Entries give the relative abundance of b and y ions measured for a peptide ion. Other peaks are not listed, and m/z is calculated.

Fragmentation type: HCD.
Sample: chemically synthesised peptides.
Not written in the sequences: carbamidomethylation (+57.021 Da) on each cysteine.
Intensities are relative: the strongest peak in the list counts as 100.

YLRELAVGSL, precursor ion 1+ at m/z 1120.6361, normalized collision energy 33
277.155		40 b2
433.256		100 b3
562.298		65 b4
675.382		32 b5
746.420		81 b6
844.489		45 y8
845.488		56 b7
902.509		36 b8
957.573		32 y9
989.541		63 b9

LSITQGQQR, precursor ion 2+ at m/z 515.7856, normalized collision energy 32
175.119		7 y1
201.123		27 b2
303.178		5 y2
308.662		4 y5²⁺
314.207		2 b3
359.186		11 y6²⁺
415.255		5 b4
415.728		5 y7²⁺
431.236		4 y3
459.244		2 y8²⁺
488.258		49 y4
616.316		45 y5
717.364		100 y6
830.448		28 y7
856.452		1 b8
917.480		26 y8

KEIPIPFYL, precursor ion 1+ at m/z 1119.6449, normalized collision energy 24
371.229		4 b3
468.282		6 b4
539.286		36 y4
581.366		100 b5
652.370		1 y5
678.419		2 b6
749.423		74 y6
825.487		15 b7
862.507		10 y7
988.550		26 b8
991.550		2 y8

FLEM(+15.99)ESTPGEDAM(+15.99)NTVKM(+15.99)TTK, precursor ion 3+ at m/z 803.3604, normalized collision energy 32
147.113		7 y1
248.160		8 y2
261.160		32 b2
349.208		6 y3
390.202		13 b3
496.244		10 y4
537.238		9 b4
624.339		12 y5
723.407		8 y6
729.334		9 y13²⁺
777.861		100 y14²⁺
828.384		14 y15²⁺
871.900		15 y16²⁺
936.422		10 y17²⁺

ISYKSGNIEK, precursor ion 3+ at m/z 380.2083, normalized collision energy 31
147.113		33 y1
201.123		8 b2
276.155		26 y2
324.172		1 y6²⁺
375.693		1 b7²⁺
388.219		30 y7²⁺
389.239		10 y3
469.751		9 y8²⁺
492.282		1 b4
503.282		4 y4
513.267		19 y9²⁺
560.304		18 y5
579.314		1 b5
636.335		1 b6
647.336		100 y6
750.378		6 b7
775.431		49 y7
938.494		1 y8

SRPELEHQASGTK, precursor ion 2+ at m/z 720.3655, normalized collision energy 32
147.113		22 y1
244.140		54 b2
248.160		31 y2
305.182		34 y3
392.214		60 y4
463.251		70 y5
489.244		93 b8²⁺
524.762		66 b9²⁺
583.320		33 b5
591.310		24 y6
596.789		35 b11²⁺
598.799		41 y11²⁺
647.313		36 b12²⁺
712.362		91 b6
728.369		30 y7
849.421		83 b7
977.480		68 b8
1048.517		42 b9
1196.591		100 y11